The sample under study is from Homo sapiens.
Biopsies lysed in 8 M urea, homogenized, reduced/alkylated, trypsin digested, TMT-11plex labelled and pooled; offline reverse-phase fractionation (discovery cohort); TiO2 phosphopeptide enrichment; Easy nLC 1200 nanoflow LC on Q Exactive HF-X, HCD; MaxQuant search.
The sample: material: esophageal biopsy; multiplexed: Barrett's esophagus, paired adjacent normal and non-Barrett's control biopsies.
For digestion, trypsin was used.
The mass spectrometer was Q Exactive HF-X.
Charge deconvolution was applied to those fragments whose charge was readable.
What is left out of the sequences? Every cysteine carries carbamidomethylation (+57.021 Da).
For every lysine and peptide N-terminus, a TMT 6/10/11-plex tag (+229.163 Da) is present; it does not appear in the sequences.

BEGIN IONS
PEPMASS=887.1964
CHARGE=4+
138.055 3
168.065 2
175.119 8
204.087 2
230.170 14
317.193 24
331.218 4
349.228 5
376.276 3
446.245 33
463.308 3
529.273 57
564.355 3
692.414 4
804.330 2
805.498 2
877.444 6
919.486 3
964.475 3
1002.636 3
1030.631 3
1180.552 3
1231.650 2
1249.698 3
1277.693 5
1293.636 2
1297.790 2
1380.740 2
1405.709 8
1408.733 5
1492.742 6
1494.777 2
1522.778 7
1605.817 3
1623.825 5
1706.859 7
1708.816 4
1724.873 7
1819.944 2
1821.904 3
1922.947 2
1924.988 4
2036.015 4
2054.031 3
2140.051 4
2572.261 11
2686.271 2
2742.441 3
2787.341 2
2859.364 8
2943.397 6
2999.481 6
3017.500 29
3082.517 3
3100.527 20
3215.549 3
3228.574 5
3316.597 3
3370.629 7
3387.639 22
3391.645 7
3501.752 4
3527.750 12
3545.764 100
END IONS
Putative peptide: TN[+0.9840]GKGISCMNTTLSESPFKCDPDAAR
Assignment confidence: 0.99
Mods: deamidation on N2 | Molecular formula: C140[13C]12H248N37[15N]3O50S3 | Mass error: -0.1 ppm | Explained intensity: 76% | Backbone bonds with an ion: 17 of 25 | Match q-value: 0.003 | Source protein: Inorganic pyrophosphatase (PPA1, Q15181)
Labelled peaks: {"precursor": 3545.764, "y5": 529.273, "b2": 446.245, "b21": 3017.500, "y3": 317.193, "y24": 3100.527, "intact tag": 230.170, "y1": 175.119, "y10": 1405.709, "b12": 1724.873, "b12-H2O": 1706.859, "b10": 1522.778, "int. PFKCD": 877.444, "b21-H2O": 2999.481, "y11": 1492.742, "b9": 1408.733, "b11": 1623.825, "b8": 1277.693, "b1": 331.218, "b14": 1924.988, "y13": 1708.816, "b15-H2O": 2036.015, "y24-H2O": 3082.517, "b19": 2742.441, "y14": 1821.904, "a6": 1002.636, "b13^2+": 919.486, "b11-H2O": 1605.817, "b6": 1030.631, "y25": 3215.549, "b15": 2054.031, "a8": 1249.698, "a10": 1494.777, "a9": 1380.740, "y7": 804.330, "y22": 2686.271, "b13-H2O": 1819.944, "y15": 1922.947}